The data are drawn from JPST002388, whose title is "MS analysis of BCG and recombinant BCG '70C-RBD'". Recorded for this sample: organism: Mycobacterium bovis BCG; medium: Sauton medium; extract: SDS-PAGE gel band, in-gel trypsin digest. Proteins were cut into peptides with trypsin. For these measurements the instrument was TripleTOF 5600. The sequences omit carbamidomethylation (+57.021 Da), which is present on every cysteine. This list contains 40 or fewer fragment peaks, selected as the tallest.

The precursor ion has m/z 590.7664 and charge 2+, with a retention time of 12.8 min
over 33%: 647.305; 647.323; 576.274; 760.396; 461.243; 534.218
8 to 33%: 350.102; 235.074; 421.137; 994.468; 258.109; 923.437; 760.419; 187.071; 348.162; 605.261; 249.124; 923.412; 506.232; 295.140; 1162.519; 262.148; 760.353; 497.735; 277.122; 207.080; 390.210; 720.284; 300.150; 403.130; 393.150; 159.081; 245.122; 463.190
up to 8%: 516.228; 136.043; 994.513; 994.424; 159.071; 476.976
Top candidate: ADAM[Dioxidation]LADAQSR
Confidence: high, 90%
Modified residues: dioxidation on M4; Calculated monoisotopic mass: 1179.5190 Da; Cleavages seen: 8 of 10; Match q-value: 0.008; Observed mass: 1179.518 Da
Ion assignments: 262.148 -> y2; 390.210 -> y3; 461.243 -> y4; 576.274 -> y5; 647.305 -> y6; 760.396 -> y7; 923.437 -> y8; 994.468 -> y9; 497.735 -> y9 2+; 187.071 -> b2; 258.109 -> b3; 421.137 -> b4; 534.218 -> b5; 605.261 -> b6; 720.284 -> b7; 245.122 -> y2-NH3; 403.130 -> b4-H2O; 506.232 -> a5; 207.080 -> int AM[Dioxidation]-CO; 235.074 -> int AM[Dioxidation]; 277.122 -> int M[Dioxidation]L; 348.162 -> int AM[Dioxidation]L; 350.102 -> int DAM[Dioxidation]; 463.190 -> int DAM[Dioxidation]L